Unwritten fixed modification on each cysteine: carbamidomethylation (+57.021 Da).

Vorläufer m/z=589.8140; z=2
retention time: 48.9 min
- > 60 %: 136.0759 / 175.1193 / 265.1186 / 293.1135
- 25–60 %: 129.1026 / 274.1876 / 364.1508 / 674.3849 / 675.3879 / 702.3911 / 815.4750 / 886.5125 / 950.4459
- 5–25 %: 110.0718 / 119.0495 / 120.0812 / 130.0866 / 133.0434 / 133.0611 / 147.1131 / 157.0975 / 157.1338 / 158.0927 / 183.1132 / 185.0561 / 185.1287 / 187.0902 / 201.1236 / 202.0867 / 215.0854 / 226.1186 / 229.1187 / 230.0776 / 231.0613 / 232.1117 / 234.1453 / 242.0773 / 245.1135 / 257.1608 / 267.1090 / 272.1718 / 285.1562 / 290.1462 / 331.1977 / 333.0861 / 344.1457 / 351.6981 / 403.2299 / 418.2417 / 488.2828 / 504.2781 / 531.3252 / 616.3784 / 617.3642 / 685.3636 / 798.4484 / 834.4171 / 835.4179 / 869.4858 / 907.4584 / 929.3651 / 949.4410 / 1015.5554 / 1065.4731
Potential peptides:
1) YEALNGLKDR - confident
Monoisotopic mass: 1177.6091 Da; Error: +3.7 ppm; Intensity explained: 49%; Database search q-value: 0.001; Source protein: Chitinase-like protein 4 (Chil4, Q91Z98); Measured neutral mass: 1177.613 Da; Peptide ends: one end was not made by the enzyme
Annotation: [(136.0759, "Y immonium"), (157.1338, "AL-CO internal"), (158.0927, "y1-NH3"), (175.1193, "y1"), (185.1287, "AL internal"), (265.1186, "a2"), (285.1562, "LNG internal"), (290.1462, "y2"), (293.1135, "b2"), (351.6981, "y6^2"), (364.1508, "b3"), (418.2417, "y3"), (531.3252, "y4"), (685.3636, "y6-NH3"), (702.3911, "y6"), (798.4484, "y7-NH3"), (815.4750, "y7"), (869.4858, "y8-NH3"), (886.5125, "y8"), (1015.5554, "y9")]

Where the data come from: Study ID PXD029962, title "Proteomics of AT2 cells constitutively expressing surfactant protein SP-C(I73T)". Origin (species): Mus musculus. The sample: strain: C57BL/6J; material: isolated lung alveolar type 2 cells; genotype: wild type (WT/CreERT). Proteins were proteolysed with trypsin. Acquired on Q Exactive HF with HCD.